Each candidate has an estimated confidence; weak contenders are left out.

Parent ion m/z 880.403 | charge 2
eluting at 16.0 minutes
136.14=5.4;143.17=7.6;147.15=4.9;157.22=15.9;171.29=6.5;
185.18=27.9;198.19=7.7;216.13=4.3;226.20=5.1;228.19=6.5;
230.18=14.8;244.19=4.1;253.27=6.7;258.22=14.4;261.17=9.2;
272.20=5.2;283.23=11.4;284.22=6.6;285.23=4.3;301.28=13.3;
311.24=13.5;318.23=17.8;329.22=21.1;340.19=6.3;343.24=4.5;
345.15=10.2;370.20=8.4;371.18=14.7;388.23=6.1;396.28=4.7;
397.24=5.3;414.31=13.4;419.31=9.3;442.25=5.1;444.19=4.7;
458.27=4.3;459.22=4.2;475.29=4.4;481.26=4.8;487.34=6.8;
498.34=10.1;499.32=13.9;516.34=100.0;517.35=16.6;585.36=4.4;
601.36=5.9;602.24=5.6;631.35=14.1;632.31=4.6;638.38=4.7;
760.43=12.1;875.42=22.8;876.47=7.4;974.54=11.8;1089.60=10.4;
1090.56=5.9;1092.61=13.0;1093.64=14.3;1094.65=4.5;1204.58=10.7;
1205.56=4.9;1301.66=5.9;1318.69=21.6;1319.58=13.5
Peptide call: LASGINDDVDEDPTGNK
Certainty: very strong
Other candidates: none found
Mods: none; Elemental formula: C71H114N20O32; Share of listed intensity explained: 64%; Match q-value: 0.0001; Protein match: Splicing factor 3B subunit 3 (LOC550935, A0A7M7MQU9); Organism: Apis mellifera; Residues whose order the peaks leave open: L1-A2
Peak labels: 147.15 = y1 +K, 261.17 = y2 +N, 318.23 = y3 +G, 419.31 = y4 +T, 516.34 = y5 +P, 631.35 = y6 +D, 760.43 = y7 +E, 875.42 = y8 +D, 974.54 = y9 +V, 1089.60 = y10 +D, 1204.58 = y11 +D, 1318.69 = y12 +N, 185.18 = b2 +LA, 272.20 = b3 +S, 329.22 = b4 +G, 442.25 = b5 +I, 498.34 = y5-H2O, 499.32 = y5-NH3, 1301.66 = y12-NH3, 311.24 = b4-H2O, 157.22 = a2, 301.28 = a4, 414.31 = a5, 517.35 = y5 13C, 632.31 = y6 13C, 876.47 = y8 13C, 1090.56 = y10 13C, 1205.56 = y11 13C, 1319.58 = y12 13C

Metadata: The sample analysed here came from Apis mellifera. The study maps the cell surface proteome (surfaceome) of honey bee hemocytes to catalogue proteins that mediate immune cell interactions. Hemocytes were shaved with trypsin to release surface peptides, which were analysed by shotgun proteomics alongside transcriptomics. The sample: material: hemocytes; extract: cell-surface tryptic shaving peptides. The protein sample was treated with trypsin for digestion. Run on Orbitrap Exploris 240, fragmented with HCD. Low-resolution MS/MS; allow 0.5 m/z on fragment masses.